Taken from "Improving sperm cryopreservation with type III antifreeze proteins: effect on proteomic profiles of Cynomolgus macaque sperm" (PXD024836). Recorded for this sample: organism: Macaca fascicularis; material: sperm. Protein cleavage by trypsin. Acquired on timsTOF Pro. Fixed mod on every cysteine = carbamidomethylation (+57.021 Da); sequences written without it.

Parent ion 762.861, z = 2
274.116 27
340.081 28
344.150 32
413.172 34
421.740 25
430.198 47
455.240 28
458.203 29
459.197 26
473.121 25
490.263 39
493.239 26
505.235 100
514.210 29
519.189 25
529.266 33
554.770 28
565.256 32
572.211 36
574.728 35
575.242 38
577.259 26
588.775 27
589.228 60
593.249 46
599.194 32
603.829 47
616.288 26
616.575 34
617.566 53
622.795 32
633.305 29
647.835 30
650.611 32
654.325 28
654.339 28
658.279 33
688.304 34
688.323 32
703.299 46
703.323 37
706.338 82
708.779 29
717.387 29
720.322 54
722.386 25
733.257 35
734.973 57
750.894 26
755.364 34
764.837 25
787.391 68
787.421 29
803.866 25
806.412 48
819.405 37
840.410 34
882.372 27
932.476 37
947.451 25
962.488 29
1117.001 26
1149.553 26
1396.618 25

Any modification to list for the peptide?
Modifications to report: none.

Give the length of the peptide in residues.
Peptide length = 13 residues.

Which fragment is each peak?
505.24: y4+
633.31: y5+ +Q
720.32: y6+ +S
819.41: y7+ +V
932.48: y8+ +L
430.20: b4+
593.25: b5+ +Y
706.34: b6+ +L
616.29: y5-NH3+
703.30: y6-NH3+
413.17: b4-NH3+
575.24: b5-H2O+
688.32: b6-H2O+
787.39: b7-H2O+
565.26: a5+
490.26: internal-VNYL

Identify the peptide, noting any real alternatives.
* ESVNYLVSQQNML: near certain

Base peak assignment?
The signal at m/z 505.235 is annotated y4+: the last 4 residues (QNML), charge 1+.

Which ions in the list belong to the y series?
y4, y5, y6, y7 and y8.